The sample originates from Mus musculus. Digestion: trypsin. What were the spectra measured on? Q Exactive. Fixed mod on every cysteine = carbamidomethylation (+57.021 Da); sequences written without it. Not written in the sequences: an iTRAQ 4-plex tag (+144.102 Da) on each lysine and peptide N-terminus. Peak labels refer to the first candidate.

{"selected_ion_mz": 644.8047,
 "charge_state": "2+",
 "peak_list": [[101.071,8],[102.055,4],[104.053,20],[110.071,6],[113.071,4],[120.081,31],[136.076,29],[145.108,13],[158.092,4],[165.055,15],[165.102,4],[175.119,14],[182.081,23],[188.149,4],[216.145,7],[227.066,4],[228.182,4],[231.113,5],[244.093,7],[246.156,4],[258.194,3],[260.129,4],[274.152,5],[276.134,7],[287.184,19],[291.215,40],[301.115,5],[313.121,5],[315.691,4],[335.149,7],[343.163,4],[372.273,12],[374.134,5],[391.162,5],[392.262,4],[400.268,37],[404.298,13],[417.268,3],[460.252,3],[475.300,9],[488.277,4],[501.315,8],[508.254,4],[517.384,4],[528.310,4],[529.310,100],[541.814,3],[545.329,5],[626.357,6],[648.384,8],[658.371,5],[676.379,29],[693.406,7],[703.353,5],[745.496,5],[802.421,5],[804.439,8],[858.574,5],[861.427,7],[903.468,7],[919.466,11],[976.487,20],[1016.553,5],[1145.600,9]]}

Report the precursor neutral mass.
It comes to 1287.595 Da, via (m/z − 1.00728) × 2.

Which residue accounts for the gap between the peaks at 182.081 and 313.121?
The distance between the peaks is 131.040, which fits the residue mass of methionine (M), 131.040.

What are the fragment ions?
y1 +Y 182.08, y2 +M 313.12, b1 +A 216.15, b2 +A 287.18, b3 +L 400.27, b4 +E 529.31, b5 +F 676.38, b6 +Q 804.44, b7 +D 919.47, b8 +G 976.49, b5-H2O 658.37, a1 188.15, a3 372.27, a4 501.32, a5 648.38, internal-QD 244.09, internal-FQ 276.13, internal-QDG 301.12, internal-FQD 391.16, Q immonium 101.07, E immonium 102.06, M immonium 104.05, F immonium 120.08, Y immonium 136.08, tag ion 145.11

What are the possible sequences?
#1 AALEFQDGMY: confident

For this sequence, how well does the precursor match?
Referenced to the computed m/z of 644.8036, the error is +1.6 ppm.

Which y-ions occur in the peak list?
y1 and y2.